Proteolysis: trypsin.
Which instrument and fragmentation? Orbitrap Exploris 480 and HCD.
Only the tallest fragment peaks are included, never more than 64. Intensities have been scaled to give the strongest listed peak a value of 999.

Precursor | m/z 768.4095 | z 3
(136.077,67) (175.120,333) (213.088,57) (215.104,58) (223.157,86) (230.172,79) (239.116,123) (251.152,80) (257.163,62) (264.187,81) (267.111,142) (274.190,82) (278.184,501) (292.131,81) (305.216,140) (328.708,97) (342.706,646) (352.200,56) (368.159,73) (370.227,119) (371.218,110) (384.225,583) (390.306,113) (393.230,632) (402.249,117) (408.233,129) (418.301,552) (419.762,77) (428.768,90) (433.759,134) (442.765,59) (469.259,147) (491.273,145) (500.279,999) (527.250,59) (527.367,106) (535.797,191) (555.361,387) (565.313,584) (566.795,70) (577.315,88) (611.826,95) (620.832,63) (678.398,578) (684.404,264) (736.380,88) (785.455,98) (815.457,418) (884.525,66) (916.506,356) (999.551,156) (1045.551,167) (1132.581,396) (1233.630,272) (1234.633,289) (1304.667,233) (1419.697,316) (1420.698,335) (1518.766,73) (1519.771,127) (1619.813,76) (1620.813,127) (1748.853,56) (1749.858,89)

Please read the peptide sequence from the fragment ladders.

Neutral precursor mass: 2302.207 Da, from m/z 768.4095 at charge 3+.

y series | from C-terminus | start H2O + H+ (19.018):
y1 175.120: +156.102 = R
y2 274.190: +99.070 = V
y3 402.249: +128.059 = Q
y4 565.313: +163.064 = Y
y5 678.398: +113.085 = L/I
y6 815.457: +137.059 = H
y7 916.506: +101.049 = T
y8 1045.551: +129.045 = E
y9 1132.581: +87.030 = S
y10 1233.630: +101.049 = T
y11 1304.667: +71.037 = A
y12 1419.697: +115.030 = D
y13 1518.766: +99.069 = V
y14 1619.813: +101.047 = T
y15 1748.853: +129.040 = E
MH+ exceeds the last y ion by 554.36, corresponding to possibly H + L/I, after taking off the terminal +304.21 (order not shown)

For the b series, read from the N-terminus and start from a proton (1.007):
b1 418.301: +417.294 = L/I with the terminal +304.21
b2 555.361: +137.060 = H
b3 684.404: +129.043 = E
b4 785.455: +101.051 = T
b5 884.525: +99.070 = V
b6 999.551: +115.026 = D

Peptide: (tmtpro)-LHETVDATSETHIYQVR | calculated mass: 2302.188 Da. Caveat: nothing in these steps tells L from I.

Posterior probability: 99%
Assignments: immonium Y (136.077), y1 (175.120), int VD (215.104), int HI-CO (223.157), int TH (239.116), int HI (251.152), y2-NH3 (257.163), int HE (267.111), y2 (274.190), b2^2+ (278.184), int YQ (292.131), whole tag (305.216), b3^2+ (342.706), int THI (352.200), int HET (368.159), b4-H2O^2+ (384.225), a1 (390.306), b4^2+ (393.230), y3 (402.249), y6^2+ (408.233), b1 (418.301), b5-H2O^2+ (433.759), b5^2+ (442.765), b6-H2O^2+ (491.273), b6^2+ (500.279), a2 (527.367), b7^2+ (535.797), b2 (555.361), y4 (565.313), y9^2+ (566.795), b8-H2O^2+ (577.315), b9-H2O^2+ (620.832), y5 (678.398), b3 (684.404), b4 (785.455), y6 (815.457), b5 (884.525), y7 (916.506), b6 (999.551), y8 (1045.551), y9 (1132.581), y10 (1233.630), y10 iso1 (1234.633), y11 (1304.667), y12 (1419.697), y12 iso1 (1420.698), y13 (1518.766), y13 iso1 (1519.771), y14 (1619.813), y14 iso1 (1620.813), y15 (1748.853), y15 iso1 (1749.858)